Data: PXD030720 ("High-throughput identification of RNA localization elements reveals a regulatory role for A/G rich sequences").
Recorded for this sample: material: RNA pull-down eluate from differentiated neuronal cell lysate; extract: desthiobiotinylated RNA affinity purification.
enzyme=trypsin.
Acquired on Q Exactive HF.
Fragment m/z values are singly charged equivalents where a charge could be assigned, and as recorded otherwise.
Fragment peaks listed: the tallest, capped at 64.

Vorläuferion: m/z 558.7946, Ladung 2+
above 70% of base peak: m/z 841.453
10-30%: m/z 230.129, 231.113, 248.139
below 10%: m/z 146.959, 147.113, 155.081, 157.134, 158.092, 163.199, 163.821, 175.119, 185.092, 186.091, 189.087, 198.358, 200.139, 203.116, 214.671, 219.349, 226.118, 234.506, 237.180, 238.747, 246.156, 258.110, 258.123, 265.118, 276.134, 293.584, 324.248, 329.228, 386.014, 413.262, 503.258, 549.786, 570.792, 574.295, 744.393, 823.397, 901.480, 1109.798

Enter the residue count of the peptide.
10 amino acid residues.

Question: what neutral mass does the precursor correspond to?
By the relation M = (m/z − 1.00728) × 2, M is 1115.575 Da.

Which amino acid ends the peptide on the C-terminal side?
Arginine, symbol R.

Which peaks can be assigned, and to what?
175.119 y(1) +R, 246.156 y(2) +A, 503.258 y(4) +QE, 574.295 y(5) +A, 744.393 y(7) +GL, 841.453 y(8) +P, 276.134 b(2) +QF, 158.092 y(1)-NH3, 258.123 b(2)-H2O, 248.139 a(2), 549.786 parent-H2O²⁺, 155.081 internal PG, 258.110 internal QE

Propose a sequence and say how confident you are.
QFPGLAQEAR
ID confidence: almost certain, 99%